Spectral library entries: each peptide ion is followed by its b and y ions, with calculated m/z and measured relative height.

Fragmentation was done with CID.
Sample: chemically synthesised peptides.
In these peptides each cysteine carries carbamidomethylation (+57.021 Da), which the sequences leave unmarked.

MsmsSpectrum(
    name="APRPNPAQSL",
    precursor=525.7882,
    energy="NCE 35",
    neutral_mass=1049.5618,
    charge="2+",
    peaks={169.097: (1, "b2"), 219.134: (31, "y2"), 268.651: (1, "b5(2+)"), 317.177: (7, "b6(2+)"), 325.198: (10, "b3"), 347.193: (12, "y3"), 352.696: (15, "b7(2+)"), 416.725: (70, "b8(2+)"), 418.230: (2, "y4"), 422.251: (1, "b4"), 460.241: (100, "b9(2+)"), 490.270: (2, "y9(2+)"), 515.282: (18, "y5"), 536.294: (30, "b5"), 629.325: (1, "y6"), 633.347: (2, "b6"), 704.384: (42, "b7"), 726.378: (10, "y7"), 832.442: (74, "b8"), 882.479: (1, "y8"), 919.474: (3, "b9")}
)

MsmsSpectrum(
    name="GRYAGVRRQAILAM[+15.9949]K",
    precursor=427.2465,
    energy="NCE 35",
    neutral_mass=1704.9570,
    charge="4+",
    peaks={147.113: (4, "y1"), 183.096: (1, "y3(2+)"), 189.100: (1, "b3(2+)"), 214.130: (1, "b2"), 224.619: (1, "b4(2+)"), 239.638: (1, "y4(2+)"), 253.130: (1, "b5(2+)"), 254.145: (1, "b7(3+)"), 294.148: (1, "y2"), 296.180: (1, "y5(2+)"), 302.664: (1, "b6(2+)"), 306.179: (4, "b8(3+)"), 348.865: (5, "b9(3+)"), 365.185: (5, "y3"), 368.222: (1, "y9(3+)"), 372.544: (4, "b10(3+)"), 377.193: (1, "b3"), 380.714: (1, "b7(2+)"), 401.245: (11, "y10(3+)"), 410.239: (8, "b11(3+)"), 420.252: (1, "y11(3+)"), 443.931: (1, "y12(3+)"), 447.934: (18, "b12(3+)"), 448.230: (18, "b4"), 458.765: (6, "b8(2+)"), 471.613: (93, "b13(3+)"), 473.779: (1, "y8(2+)"), 478.269: (10, "y4"), 498.285: (8, "y13(3+)"), 505.252: (96, "b5"), 520.624: (100, "b14(3+)"), 522.794: (1, "b9(2+)"), 550.319: (26, "y14(3+)"), 551.829: (1, "y9(2+)"), 558.313: (1, "b10(2+)"), 591.353: (2, "y5"), 601.364: (1, "y10(2+)"), 604.320: (1, "b6"), 614.855: (1, "b11(2+)"), 665.393: (1, "y12(2+)"), 671.397: (2, "b12(2+)"), 706.915: (7, "b13(2+)"), 746.924: (1, "y13(2+)"), 760.421: (1, "b7"), 790.449: (1, "y7"), 946.550: (1, "y8")}
)

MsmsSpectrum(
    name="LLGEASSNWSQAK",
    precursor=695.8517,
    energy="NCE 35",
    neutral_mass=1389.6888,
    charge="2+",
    peaks={218.150: (8, "y2"), 227.175: (12, "b2"), 284.197: (6, "b3"), 346.208: (9, "y3"), 367.185: (2, "y6(2+)"), 413.239: (17, "b4"), 433.241: (48, "y4"), 454.217: (1, "y8(2+)"), 484.277: (14, "b5"), 489.736: (7, "y9(2+)"), 554.257: (4, "y10(2+)"), 571.309: (11, "b6"), 582.768: (29, "y11(2+)"), 619.320: (16, "y5"), 639.310: (18, "y12(2+)"), 658.341: (6, "b7"), 733.363: (24, "y6"), 772.384: (4, "b8"), 820.395: (50, "y7"), 907.427: (100, "y8"), 958.463: (13, "b9"), 978.464: (84, "y9"), 1045.495: (6, "b10"), 1107.506: (5, "y10"), 1164.528: (74, "y11"), 1173.553: (14, "b11"), 1244.591: (10, "b12"), 1277.612: (1, "y12")}
)

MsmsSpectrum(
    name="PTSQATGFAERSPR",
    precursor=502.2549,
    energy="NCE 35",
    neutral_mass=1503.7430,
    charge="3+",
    peaks={175.119: (1, "y1"), 199.108: (10, "b2"), 258.156: (2, "y4(2+)"), 272.172: (1, "y2"), 286.140: (1, "b3"), 322.677: (1, "y5(2+)"), 358.196: (1, "y6(2+)"), 359.204: (1, "y3"), 414.198: (3, "b4"), 460.241: (6, "y8(2+)"), 485.235: (8, "b5"), 510.765: (13, "y9(2+)"), 515.305: (2, "y4"), 546.283: (28, "y10(2+)"), 573.781: (1, "b11(2+)"), 586.283: (1, "b6"), 610.313: (18, "y11(2+)"), 643.305: (1, "b7"), 653.829: (100, "y12(2+)"), 665.823: (1, "b13(2+)"), 704.352: (72, "y13(2+)"), 715.385: (1, "y6"), 790.373: (1, "b8"), 861.410: (1, "b9"), 862.453: (1, "y7"), 990.453: (1, "b10"), 1146.554: (1, "b11")}
)

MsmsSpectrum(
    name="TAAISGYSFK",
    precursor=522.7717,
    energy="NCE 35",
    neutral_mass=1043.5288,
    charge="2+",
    peaks={147.113: (1, "y1"), 173.092: (23, "b2"), 244.129: (35, "b3"), 294.181: (3, "y2"), 301.153: (1, "y5(2+)"), 357.213: (26, "b4"), 381.213: (7, "y3"), 401.211: (1, "y7(2+)"), 436.729: (14, "y8(2+)"), 444.245: (25, "b5"), 472.248: (3, "y9(2+)"), 501.267: (6, "b6"), 544.277: (3, "y4"), 601.298: (63, "y5"), 664.330: (4, "b7"), 688.330: (100, "y6"), 751.362: (1, "b8"), 801.414: (41, "y7"), 872.451: (89, "y8"), 898.430: (5, "b9"), 943.488: (1, "y9")}
)

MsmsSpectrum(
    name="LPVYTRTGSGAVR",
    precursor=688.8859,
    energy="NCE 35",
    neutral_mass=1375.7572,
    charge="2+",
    peaks={211.144: (13, "b2"), 274.187: (5, "y2"), 310.213: (23, "b3"), 324.177: (4, "y7(2+)"), 345.224: (16, "y3"), 402.228: (20, "y8(2+)"), 402.246: (20, "y4"), 416.240: (5, "b7(2+)"), 452.752: (6, "y9(2+)"), 473.276: (14, "b4"), 488.267: (8, "b9(2+)"), 489.278: (22, "y5"), 534.283: (24, "y10(2+)"), 546.299: (35, "y6"), 552.296: (13, "b11(2+)"), 574.324: (14, "b5"), 583.817: (17, "y11(2+)"), 601.830: (14, "b12(2+)"), 632.344: (57, "y12(2+)"), 647.347: (100, "y7"), 730.425: (28, "b6"), 803.448: (9, "y8"), 831.472: (12, "b7"), 888.494: (38, "b8"), 904.496: (7, "y9"), 975.526: (7, "b9"), 1032.547: (11, "b10"), 1067.559: (5, "y10"), 1103.584: (29, "b11"), 1166.628: (6, "y11"), 1202.653: (95, "b12"), 1263.680: (1, "y12")}
)

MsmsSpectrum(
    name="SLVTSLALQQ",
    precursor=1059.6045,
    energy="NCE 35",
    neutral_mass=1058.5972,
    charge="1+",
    peaks={300.192: (1, "b3"), 388.219: (3, "y3"), 401.239: (2, "b4"), 459.256: (11, "y4"), 488.271: (1, "b5"), 572.340: (7, "y5"), 601.356: (11, "b6"), 659.372: (10, "y6"), 672.393: (33, "b7"), 760.420: (68, "y7"), 785.477: (78, "b8"), 859.488: (30, "y8"), 913.535: (100, "b9"), 972.572: (1, "y9")}
)